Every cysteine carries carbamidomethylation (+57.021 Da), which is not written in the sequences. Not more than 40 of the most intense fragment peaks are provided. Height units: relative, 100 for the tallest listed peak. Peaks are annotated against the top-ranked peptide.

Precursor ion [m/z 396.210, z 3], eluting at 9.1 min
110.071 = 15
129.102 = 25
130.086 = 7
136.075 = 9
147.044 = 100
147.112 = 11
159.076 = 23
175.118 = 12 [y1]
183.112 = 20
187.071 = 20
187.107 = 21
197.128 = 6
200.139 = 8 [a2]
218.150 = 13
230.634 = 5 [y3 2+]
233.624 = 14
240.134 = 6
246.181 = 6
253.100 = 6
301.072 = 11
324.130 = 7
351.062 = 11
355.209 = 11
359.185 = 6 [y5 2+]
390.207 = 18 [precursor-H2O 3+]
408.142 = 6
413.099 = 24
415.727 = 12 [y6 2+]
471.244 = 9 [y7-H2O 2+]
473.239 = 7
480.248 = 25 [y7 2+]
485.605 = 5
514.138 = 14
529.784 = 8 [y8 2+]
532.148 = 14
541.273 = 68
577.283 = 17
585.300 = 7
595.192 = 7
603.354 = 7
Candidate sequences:
- QVELQEERR: almost certain
Monoisotopic mass: 1185.6102 Da
Matched intensity: 17%
Bond coverage: 6 of 8
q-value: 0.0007
Source protein: Kinesin-like protein KIFC1 (KIFC1, Q9BW19)
Species: Homo sapiens
Neutral mass: 1185.608 Da
Order not fixed by the main ion series: Q5-E6, E7-R8

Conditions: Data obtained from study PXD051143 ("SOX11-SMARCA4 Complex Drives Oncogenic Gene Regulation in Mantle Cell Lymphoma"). The sample originates from Homo sapiens. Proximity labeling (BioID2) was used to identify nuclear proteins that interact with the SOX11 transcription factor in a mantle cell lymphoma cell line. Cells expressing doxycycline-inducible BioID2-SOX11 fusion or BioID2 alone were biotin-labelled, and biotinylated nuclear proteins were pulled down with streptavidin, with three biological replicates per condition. The sample: strain: JVM2; material: nuclear protein extract; genotype: BioID2-SOX11 fusion; treatment: doxycycline 0.1 ug/mL and biotin 50 uM; time: 24 h; extract: streptavidin pull-down of biotinylated proteins. Cleaved with trypsin. Run on Orbitrap Fusion Lumos, fragmented with HCD.